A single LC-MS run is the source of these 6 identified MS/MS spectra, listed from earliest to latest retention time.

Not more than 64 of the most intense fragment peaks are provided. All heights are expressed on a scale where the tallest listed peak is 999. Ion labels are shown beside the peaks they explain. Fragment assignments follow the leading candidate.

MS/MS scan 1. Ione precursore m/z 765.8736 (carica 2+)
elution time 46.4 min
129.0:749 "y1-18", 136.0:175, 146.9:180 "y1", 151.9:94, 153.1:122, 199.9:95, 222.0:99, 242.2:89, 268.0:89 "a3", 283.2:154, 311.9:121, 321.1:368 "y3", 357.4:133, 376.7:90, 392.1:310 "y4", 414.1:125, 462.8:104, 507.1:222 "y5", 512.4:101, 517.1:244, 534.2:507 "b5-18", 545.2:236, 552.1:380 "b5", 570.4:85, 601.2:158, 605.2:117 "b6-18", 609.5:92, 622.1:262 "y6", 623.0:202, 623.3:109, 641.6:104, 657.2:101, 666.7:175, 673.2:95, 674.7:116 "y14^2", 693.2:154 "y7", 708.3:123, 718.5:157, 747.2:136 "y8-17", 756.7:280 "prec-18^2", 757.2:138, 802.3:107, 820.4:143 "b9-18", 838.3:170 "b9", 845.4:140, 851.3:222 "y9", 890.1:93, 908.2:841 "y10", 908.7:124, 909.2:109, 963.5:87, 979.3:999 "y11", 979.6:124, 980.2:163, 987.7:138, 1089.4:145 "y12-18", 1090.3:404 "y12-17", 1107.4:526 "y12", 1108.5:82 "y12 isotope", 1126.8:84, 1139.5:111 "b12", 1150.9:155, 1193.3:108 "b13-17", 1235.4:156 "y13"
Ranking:
1) (pyro)-QAIKQAGSAADDASSK | 99%
Calculated monoisotopic mass: 1529.7322 Da

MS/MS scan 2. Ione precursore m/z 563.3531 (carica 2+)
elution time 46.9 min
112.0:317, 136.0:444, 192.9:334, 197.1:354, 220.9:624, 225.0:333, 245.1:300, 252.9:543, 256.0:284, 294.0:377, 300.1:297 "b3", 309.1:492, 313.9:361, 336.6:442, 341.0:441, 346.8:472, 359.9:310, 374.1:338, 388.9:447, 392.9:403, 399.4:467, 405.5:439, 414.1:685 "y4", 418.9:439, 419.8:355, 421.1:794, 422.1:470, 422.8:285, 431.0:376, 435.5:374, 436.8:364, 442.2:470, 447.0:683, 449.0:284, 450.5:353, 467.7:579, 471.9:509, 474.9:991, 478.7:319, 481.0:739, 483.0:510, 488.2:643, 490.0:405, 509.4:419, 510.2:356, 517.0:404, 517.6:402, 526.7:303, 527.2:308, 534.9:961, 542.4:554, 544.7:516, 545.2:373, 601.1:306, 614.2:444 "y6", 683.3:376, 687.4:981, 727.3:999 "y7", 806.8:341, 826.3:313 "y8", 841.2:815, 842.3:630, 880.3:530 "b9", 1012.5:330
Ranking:
1) NGKVIVTPAVK | 90%
Calculated monoisotopic mass: 1124.6917 Da

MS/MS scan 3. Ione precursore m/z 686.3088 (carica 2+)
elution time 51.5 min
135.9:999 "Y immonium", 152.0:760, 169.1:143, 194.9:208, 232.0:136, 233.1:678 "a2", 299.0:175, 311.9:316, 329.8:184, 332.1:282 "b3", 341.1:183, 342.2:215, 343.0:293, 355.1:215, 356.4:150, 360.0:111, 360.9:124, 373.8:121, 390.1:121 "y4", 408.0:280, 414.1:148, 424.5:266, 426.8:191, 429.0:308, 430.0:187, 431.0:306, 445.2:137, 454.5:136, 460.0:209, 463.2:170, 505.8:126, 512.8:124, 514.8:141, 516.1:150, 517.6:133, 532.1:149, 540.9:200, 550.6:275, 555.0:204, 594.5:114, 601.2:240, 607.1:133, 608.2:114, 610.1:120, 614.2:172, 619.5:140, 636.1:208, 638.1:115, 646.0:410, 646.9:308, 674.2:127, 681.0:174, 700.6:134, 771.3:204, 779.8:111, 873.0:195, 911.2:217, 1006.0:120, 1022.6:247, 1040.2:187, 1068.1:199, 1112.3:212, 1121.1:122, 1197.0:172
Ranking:
1) M(ox)IAEDGADYATAK | 90%
Calculated monoisotopic mass: 1370.6024 Da

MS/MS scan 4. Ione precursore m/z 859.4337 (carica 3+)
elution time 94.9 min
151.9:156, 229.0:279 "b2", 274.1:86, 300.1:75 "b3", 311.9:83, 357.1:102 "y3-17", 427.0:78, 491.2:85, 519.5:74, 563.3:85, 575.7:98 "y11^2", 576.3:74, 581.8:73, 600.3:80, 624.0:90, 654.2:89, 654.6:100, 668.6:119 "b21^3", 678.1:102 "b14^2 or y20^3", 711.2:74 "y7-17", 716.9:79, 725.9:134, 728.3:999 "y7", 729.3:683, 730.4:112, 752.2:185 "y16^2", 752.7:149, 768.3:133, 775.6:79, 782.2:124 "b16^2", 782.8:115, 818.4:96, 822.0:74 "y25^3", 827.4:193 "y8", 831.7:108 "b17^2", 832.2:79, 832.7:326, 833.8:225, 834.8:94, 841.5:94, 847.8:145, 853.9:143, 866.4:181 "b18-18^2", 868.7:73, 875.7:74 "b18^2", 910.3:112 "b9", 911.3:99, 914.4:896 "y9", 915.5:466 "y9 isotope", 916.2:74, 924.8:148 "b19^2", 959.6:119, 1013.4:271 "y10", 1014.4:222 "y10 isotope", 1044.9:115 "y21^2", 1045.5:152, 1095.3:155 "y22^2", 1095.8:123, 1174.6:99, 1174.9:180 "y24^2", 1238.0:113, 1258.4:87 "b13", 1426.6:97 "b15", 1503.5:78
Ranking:
1) IDASTGDLHYGAGPAHVSVPGLSQAR | 99%
Calculated monoisotopic mass: 2575.2779 Da

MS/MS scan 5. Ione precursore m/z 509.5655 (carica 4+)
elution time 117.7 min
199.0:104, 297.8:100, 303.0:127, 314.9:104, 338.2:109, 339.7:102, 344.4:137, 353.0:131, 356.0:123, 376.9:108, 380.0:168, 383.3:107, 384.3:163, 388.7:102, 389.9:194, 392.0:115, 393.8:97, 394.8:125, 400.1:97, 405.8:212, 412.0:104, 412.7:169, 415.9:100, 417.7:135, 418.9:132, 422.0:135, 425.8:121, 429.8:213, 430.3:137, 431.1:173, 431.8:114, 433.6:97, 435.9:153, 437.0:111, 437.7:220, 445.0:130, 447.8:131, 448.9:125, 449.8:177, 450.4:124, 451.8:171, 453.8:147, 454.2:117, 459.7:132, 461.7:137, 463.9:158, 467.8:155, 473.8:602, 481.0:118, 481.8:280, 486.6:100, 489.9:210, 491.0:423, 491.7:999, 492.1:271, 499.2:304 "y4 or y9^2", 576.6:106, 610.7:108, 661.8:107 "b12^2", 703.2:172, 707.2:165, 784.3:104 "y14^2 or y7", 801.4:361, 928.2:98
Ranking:
1) AIRQDVLDKIVATIPVKR | 90%
Calculated monoisotopic mass: 2034.2313 Da

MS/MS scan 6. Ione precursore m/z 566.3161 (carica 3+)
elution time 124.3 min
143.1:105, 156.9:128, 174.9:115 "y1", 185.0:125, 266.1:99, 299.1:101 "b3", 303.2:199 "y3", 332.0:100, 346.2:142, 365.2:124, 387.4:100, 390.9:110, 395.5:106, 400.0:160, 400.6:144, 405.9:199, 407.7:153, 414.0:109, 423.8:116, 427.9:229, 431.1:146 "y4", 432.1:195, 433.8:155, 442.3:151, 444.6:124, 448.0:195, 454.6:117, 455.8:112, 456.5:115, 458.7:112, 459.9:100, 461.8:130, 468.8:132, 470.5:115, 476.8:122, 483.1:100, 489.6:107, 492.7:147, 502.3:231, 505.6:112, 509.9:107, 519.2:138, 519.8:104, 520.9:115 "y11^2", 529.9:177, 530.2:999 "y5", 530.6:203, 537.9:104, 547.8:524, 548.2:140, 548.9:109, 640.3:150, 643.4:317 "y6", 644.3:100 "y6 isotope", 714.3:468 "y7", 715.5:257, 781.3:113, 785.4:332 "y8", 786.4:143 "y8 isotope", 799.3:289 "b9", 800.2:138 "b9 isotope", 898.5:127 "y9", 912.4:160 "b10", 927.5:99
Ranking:
1) AVQEGATAALAAIVQGAR | 99%
Calculated monoisotopic mass: 1695.9268 Da

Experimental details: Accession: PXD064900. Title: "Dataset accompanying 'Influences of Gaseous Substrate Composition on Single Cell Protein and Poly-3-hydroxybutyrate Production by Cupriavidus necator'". Sample: Cupriavidus necator H16. Cell lysis and trypsin digestion by pressure cycling; nanoLC 240 min on Ultimate 3000 with Orbitrap Fusion Lumos, data-dependent OT-IT acquisition; label-free quantification in Proteome Discoverer. Sample conditions: strain: H16 (ATCC 17699); material: cell pellet; medium: defined minimal medium DSM 55 modified. The proteins underwent trypsin digestion. Instrument: Orbitrap Fusion Lumos. Fragment masses are of low resolution, good to about 0.5 m/z.